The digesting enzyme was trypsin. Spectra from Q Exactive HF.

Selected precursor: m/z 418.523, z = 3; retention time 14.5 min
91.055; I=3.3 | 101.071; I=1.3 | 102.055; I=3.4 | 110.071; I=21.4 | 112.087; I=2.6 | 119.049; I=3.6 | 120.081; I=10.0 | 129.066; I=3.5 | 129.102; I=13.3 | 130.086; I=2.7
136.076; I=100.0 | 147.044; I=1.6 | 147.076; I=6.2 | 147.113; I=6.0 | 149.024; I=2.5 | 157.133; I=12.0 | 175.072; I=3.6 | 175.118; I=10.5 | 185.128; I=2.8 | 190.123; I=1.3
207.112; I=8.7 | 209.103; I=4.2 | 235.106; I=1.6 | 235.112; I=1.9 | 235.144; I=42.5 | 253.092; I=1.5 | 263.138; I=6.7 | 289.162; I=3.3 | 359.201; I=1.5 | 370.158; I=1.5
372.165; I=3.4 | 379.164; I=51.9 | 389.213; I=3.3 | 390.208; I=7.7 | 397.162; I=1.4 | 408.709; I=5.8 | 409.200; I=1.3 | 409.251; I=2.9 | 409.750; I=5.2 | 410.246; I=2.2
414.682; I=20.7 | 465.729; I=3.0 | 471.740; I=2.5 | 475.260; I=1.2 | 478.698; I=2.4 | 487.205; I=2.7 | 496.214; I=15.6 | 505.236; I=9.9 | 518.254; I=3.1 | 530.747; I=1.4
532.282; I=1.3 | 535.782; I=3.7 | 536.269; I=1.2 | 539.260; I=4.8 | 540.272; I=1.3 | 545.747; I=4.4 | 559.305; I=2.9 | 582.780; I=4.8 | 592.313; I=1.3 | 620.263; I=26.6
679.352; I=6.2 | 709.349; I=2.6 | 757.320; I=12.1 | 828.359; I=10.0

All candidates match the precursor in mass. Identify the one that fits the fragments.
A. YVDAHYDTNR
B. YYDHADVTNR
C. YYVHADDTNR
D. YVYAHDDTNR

Candidate D, YVYAHDDTNR.

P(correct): 99%
Assignments: {"H immonium": 110.071, "R-NH3 immonium": 112.087, "Y immonium": 136.076, "y1": 175.118, "int(YA-CO)": 207.112, "int(AH)": 209.103, "int(YA)": 235.106, "a2": 235.144, "int(HD)": 253.092, "b2": 263.138, "y2": 289.162, "y6-H2O^2+": 370.158, "int(YAH)": 372.165, "y6^2+": 379.164, "y3": 390.208, "y7^2+": 414.682, "y8-H2O^2+": 487.205, "y8^2+": 496.214, "y4": 505.236, "y9^2+": 545.747, "y5": 620.263, "y6": 757.320, "y7": 828.359}